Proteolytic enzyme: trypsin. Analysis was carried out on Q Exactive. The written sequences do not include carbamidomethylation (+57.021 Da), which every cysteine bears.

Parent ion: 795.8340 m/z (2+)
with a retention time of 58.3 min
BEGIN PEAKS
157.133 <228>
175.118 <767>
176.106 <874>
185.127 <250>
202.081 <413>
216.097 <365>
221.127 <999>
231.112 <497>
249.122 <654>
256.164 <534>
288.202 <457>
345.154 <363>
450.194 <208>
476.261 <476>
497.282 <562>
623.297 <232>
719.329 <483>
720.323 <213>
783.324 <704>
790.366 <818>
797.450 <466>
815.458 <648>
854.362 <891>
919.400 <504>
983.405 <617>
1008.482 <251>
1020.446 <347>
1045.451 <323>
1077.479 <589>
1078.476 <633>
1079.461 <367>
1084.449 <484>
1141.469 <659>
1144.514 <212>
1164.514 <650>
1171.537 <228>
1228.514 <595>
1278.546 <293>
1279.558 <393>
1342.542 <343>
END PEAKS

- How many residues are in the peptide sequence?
  14 residues.

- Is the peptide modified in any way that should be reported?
  Yes, specifically oxidation on M10.

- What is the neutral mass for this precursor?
  The m/z less the proton mass (1.00728), all multiplied by 2, is 1589.653 Da.

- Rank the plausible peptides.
  FTNSGTEACM[Oxidation]GMLR, 0.85; alternatively other, 0.15

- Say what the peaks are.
  175.118 y1
202.081 NS internal
216.097 TN internal
221.127 a2
231.112 b2-H2O
249.122 b2
288.202 y2
345.154 b3-H2O
450.194 b4
476.261 y4
623.297 y5
719.329 y6-CH4SO
783.324 y6
790.366 y7-CH4SO
854.362 y7
919.400 y8-CH4SO
983.405 y8
1020.446 y9-CH4SO
1077.479 y10-CH4SO
1078.476 y10-CH4SO M+1
1084.449 y9
1141.469 y10
1228.514 y11
1278.546 y12-CH4SO
1279.558 y12-CH4SO M+1
1342.542 y12

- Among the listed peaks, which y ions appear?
  y1, y2, y4, y5, y6, y7, y8, y9, y10, y11 and y12.

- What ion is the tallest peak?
  m/z: 221.127 | Ion: a2 | Description: the first 2 residues (FT), charge 1+, minus CO

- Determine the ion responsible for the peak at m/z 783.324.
  The signal at m/z 783.324 corresponds to y6, namely the last 6 residues (CMGMLR), charge 1+.